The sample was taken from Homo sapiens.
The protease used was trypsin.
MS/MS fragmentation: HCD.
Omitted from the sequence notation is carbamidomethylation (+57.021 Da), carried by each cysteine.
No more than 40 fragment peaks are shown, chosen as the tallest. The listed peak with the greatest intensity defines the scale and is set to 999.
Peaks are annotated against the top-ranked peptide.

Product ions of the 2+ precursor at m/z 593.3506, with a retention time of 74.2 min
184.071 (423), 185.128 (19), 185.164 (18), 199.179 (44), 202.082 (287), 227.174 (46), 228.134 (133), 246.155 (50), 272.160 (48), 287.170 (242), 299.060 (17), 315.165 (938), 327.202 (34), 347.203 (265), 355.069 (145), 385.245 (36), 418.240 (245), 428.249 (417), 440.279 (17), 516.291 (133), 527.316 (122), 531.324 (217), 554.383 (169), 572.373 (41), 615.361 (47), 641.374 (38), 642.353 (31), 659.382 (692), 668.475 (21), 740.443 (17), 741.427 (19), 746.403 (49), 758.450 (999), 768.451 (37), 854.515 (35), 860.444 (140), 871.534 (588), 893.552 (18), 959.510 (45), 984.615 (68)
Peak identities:
246.155	y2 +AR
347.203	y3 +T
418.240	y4 +A
531.324	y5 +L
659.382	y6 +Q
758.450	y7 +V
871.534	y8 +L
984.615	y9 +L
202.082	b2 +(+43.01)-SA
315.165	b3 +L
428.249	b4 +L
527.316	b5 +V
641.374	y6-H2O
642.353	y6-NH3
740.443	y7-H2O
741.427	y7-NH3
854.515	y8-NH3
184.071	b2-H2O
287.170	a3
185.128	AL internal
199.179	LL-CO internal
227.174	LL internal
228.134	VQ internal
Sequence: (+43.01)-SALLVQLATAR, probability 99%
Mods: carbamylation on the N-terminus; Calculated mass: 1184.6877 Da; Explained intensity: 85%; Bond coverage: 8 of 10; Organism: Homo sapiens; Precursor neutral mass: 1184.687 Da